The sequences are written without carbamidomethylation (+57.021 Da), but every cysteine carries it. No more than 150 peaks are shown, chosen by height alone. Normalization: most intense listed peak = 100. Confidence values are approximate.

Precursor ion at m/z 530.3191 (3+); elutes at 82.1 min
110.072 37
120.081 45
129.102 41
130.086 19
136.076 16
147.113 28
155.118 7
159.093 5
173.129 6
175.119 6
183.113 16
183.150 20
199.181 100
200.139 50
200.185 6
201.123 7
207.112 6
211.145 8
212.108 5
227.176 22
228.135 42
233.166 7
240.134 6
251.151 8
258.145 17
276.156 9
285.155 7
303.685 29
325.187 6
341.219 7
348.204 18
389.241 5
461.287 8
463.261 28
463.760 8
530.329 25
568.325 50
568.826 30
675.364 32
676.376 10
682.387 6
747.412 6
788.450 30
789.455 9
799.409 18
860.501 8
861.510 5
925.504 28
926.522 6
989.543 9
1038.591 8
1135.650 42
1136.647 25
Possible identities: {"LLNLPLHISQALEK": "99%"}
Modified residues: none
Formula: C73H125N19O20
Calculated mass: 1587.9348 Da
Precursor mass error: +0.4 ppm
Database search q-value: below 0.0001
Taxon: Streptococcus mutans
Measured neutral mass: 1587.935 Da
Fragment annotation: immonium H (110.072), y1-H2O (129.102), y1-NH3 (130.086), y1 (147.113), int(IS-CO) (173.129), int(IS-H2O) (183.113), int(LP-CO) (183.150), a2 (199.181), int(LN-CO) (200.139), a2 13C (200.185), int(IS) (201.123), int(LP) (211.145), b2 (227.176), int(LN) (228.135), int(LH) (251.151), y2-H2O (258.145), y2 (276.156), int(NLP) (325.187), b3 (341.219), int(PLH) (348.204), y3 (389.241), int(LPLH) (461.287), y8^2+ (463.261), y8^2+ 13C (463.760), y10^2+ (568.325), y10^2+ 13C (568.826), y6 (675.364), int(PLHISQ) (676.376), y7 (788.450), y7 13C (789.455), y8 (925.504), y9 (1038.591), y10 (1135.650), y10 13C (1136.647)

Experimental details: Derived from Streptococcus mutans serotype C. Experimental condition: material: cytoplasmic membrane; medium: Terleckyj defined medium; genotype: wild type. Proteins were cut into peptides with trypsin. Acquisition instrument: Q Exactive HF.